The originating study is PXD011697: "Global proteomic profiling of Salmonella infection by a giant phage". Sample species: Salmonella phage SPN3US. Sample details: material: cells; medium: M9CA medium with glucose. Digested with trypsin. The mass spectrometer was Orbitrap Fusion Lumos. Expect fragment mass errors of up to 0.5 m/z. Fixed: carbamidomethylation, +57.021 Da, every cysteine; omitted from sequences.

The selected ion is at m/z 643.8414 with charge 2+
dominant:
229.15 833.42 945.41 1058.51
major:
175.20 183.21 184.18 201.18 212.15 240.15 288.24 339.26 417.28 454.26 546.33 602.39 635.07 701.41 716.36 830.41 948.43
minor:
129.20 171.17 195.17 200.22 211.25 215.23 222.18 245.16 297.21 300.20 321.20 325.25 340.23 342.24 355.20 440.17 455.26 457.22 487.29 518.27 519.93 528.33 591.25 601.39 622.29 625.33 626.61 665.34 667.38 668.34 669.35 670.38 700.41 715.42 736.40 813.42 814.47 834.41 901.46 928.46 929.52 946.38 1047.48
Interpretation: (pyro)-QKVDPAFTELR
Confidence: almost certain
Modifications: cyclisation to pyroglutamate on the N-terminus
Elemental formula: C58H91N15O18
Calculated monoisotopic mass: 1285.6667 Da
Bonds covered: 9 of 10
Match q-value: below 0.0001
Neutral mass: 1285.668 Da
Peak annotations:
833.42  y7
454.26  b4
288.24  y2
417.28  y3
175.20  y1
240.15  b2
212.15  a2
339.26  b3
948.43  y8
635.07  precursor-H2O++
321.20  b3-H2O
665.34  y5
518.27  y4
455.26  b4 isotope
736.40  y6
1047.48  y9
222.18  b2-H2O
834.41  y7 isotope
622.29  b6